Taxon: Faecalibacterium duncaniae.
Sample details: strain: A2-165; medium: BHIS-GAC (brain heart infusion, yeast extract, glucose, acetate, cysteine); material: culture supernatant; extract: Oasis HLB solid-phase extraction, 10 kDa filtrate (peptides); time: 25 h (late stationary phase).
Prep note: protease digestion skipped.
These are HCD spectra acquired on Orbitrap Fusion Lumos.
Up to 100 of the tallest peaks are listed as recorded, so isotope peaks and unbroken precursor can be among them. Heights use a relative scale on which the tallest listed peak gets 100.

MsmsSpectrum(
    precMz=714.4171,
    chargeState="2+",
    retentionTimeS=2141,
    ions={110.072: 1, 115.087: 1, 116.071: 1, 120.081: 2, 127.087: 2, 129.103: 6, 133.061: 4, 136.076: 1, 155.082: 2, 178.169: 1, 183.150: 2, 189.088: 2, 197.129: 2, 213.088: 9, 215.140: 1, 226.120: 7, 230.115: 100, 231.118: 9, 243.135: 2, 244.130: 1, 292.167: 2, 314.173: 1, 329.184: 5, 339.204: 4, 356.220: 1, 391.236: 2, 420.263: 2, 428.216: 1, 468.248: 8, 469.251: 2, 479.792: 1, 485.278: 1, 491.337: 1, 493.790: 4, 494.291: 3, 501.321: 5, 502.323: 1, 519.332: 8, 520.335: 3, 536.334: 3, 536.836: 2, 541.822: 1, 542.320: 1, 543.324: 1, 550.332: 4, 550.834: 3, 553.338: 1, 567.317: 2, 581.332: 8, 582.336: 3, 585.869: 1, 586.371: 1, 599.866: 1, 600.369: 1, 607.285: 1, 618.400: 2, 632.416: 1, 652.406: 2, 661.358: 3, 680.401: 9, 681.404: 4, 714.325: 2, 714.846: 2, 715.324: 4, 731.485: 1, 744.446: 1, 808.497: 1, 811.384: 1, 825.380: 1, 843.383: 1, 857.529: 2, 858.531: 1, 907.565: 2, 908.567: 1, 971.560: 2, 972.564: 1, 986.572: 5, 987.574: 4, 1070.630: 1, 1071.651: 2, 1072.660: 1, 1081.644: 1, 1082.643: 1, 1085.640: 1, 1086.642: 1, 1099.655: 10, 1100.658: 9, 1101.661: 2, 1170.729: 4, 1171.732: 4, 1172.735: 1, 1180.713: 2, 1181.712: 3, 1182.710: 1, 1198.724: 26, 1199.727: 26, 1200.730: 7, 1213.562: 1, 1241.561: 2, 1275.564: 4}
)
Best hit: KYKVPQLEIVPN
How sure: secure, 99%
Alternatives: n/a
Modified residues: none
Molecular formula: C67H110N16O18
Monoisotopic mass: 1426.8184 Da
Mass error: +0.9 ppm
Share of listed intensity explained: 81%
Bond coverage: 9 of 11
Source protein: Alpha-S1-casein (CSN1S1, P02662)
Position in protein: 118-129
Residues whose order the peaks leave open: K1-Y2, P5-Q6
Peak annotations: y1 133.061; imm(Y) 136.076; internal-VP 197.129; y2-NH3 213.088; internal-LE-CO 215.140; internal-PQ 226.120; y2 230.115; y2 13C 231.118; internal-LE 243.135; b2 292.167; y3 329.184; internal-PQL 339.204; internal-LEI 356.220; internal-YKV 391.236; b3 420.263; internal-PQLE 468.248; internal-PQLE 13C 469.251; b8-NH3^2 485.278; a4 491.337; b8^2 493.790; b8^2 13C 494.291; b4-H2O 501.321; b4-H2O 13C 502.323; b4 519.332; b4 13C 520.335; b9-NH3^2 541.822; b9-NH3^2 13C 542.320; b9^2 550.332; b9^2 13C 550.834; internal-PQLEI 581.332; internal-PQLEI 13C 582.336; b10^2 599.866; b10^2 13C 600.369; internal-PQLEIV 680.401; internal-PQLEIV 13C 681.404; b6 744.446; b7 857.529; b7 13C 858.531; b8 986.572; b8 13C 987.574; b9-H2O 1081.644; b9-H2O 13C 1082.643; b9 1099.655; b9 13C 1100.658; b9 13C2 1101.661; a10 1170.729; a10 13C 1171.732; a10 13C2 1172.735; b10-H2O 1180.713; b10-H2O 13C 1181.712; b10-H2O 13C2 1182.710; b10 1198.724; b10 13C 1199.727; b10 13C2 1200.730